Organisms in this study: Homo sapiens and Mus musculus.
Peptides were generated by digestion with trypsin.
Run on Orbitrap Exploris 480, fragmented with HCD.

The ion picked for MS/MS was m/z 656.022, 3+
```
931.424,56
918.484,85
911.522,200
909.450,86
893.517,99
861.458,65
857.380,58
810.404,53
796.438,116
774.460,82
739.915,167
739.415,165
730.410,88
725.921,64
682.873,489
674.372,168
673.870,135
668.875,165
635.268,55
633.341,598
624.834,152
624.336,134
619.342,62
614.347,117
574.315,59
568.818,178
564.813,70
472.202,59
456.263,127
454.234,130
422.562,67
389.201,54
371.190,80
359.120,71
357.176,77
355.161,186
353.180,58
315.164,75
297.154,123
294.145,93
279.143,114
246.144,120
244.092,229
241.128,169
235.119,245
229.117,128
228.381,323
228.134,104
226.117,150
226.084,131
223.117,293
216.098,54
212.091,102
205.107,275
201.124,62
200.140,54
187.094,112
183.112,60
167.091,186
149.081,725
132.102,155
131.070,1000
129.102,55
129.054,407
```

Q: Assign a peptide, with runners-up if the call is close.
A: HPIKHQGLPQEVLNENL (high, 99%)

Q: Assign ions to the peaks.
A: y1 at 132.102, y2-H2O at 228.134, y2-NH3 at 229.117, b2 at 235.119, y2 at 246.144, internal PQE at 355.161, y3-H2O at 357.176, b8++ at 456.263, y4-NH3 at 472.202, b10++ at 568.818, b11-H2O++ at 624.336, b11-H2O++ isotope at 624.834, b11++ at 633.341, b12-H2O++ at 673.870, b12-H2O++ isotope at 674.372, b12++ at 682.873, b13-H2O++ at 730.410, b13++ at 739.415, b13++ isotope at 739.915, b14++ at 796.438, b8-H2O at 893.517, b8 at 911.522

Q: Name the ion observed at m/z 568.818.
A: The peak at m/z 568.818 belongs to b10++, i.e. the first 10 residues (HPIKHQGLPQ), charge 2+.